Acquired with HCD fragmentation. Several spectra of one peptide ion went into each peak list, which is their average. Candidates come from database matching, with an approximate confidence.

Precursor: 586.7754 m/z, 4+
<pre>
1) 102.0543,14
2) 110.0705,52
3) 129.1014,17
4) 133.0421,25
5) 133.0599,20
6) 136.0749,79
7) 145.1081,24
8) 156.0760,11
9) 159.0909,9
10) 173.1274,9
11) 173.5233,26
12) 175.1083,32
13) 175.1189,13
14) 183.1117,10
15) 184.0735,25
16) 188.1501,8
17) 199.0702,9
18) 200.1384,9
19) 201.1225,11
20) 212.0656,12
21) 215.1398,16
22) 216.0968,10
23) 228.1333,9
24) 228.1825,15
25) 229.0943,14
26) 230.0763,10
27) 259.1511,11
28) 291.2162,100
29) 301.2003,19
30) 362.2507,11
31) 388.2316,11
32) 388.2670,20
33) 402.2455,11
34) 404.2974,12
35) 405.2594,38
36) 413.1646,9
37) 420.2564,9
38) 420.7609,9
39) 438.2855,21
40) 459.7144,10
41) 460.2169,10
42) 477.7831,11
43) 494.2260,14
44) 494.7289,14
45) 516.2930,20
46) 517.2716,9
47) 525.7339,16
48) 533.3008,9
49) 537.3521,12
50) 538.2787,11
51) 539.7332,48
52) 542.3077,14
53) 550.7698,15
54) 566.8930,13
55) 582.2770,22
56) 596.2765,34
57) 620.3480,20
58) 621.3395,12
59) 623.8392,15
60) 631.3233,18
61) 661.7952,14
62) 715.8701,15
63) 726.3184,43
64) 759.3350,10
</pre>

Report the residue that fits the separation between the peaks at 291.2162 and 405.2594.
Subtraction gives 114.0432, which matches the residue mass of asparagine (N) (114.0429).

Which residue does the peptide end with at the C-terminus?
K = lysine.

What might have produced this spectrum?
(itraq4)-IYEAHC(cam)C(cam)LMEIC(cam)SQNK(itraq4) (secure, 99%)

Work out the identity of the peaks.
y1: 291.22
Y immonium: 136.07
H immonium: 110.07
b7²⁺: 539.73
b10²⁺: 726.32
y2: 405.26
b8²⁺: 596.28
C(cam) immonium: 133.04
intact tag: 145.11
prec-H2O⁴⁺: 582.28
y4: 620.35
y3-NH3: 516.29
b9²⁺: 661.80
E immonium: 102.05
b4: 621.34
y2-NH3: 388.23
internal SQ: 216.10
b6²⁺ isotope: 460.22
b6²⁺: 459.71

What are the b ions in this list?
b4, b6, b7, b8, b9 and b10.

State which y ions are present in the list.
y1, y2 and y4.

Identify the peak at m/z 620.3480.
Ion: y4. m/z: 620.3480. Corresponds to the last 4 residues (SQNK), charge 1+.